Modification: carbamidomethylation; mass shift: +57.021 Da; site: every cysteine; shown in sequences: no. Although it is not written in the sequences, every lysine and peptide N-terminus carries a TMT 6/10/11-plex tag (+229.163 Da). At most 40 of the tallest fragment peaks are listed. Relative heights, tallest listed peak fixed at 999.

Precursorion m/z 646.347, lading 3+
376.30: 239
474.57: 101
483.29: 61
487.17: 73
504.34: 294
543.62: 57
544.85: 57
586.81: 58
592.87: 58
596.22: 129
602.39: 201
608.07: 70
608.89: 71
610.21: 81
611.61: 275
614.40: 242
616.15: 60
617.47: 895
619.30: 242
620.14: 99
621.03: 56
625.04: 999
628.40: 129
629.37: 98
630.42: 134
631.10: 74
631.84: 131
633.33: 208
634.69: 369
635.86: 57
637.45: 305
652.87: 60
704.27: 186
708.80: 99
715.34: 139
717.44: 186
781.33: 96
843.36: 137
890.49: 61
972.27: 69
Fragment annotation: 376.30: y1+, 483.29: y6++, 504.34: y2+, 602.39: b3+, 611.61: y8++, 617.47: b8++, 633.33: y3+, 652.87: b9++, 704.27: y4+, 715.34: b4+, 717.44: b10++, 781.33: b11++, 843.36: b5+
Top hit: MIQIQENM[+15.9949]AEQK
Estimated confidence: 99%
Could also be: none in contention
Formula: C76[13C]8H143N19[15N]2O26S2
Monoisotopic mass: 1936.0164 Da
Cleavages seen: 8 of 11
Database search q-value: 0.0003
Stretches of unproven order: M1-Q3, N7-M8

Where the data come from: This sample is of Homo sapiens origin. Cleaved with trypsin. Fragmentation was carried out by CID, with Orbitrap Fusion as the instrument. Fragment m/z values are accurate only to about 0.5.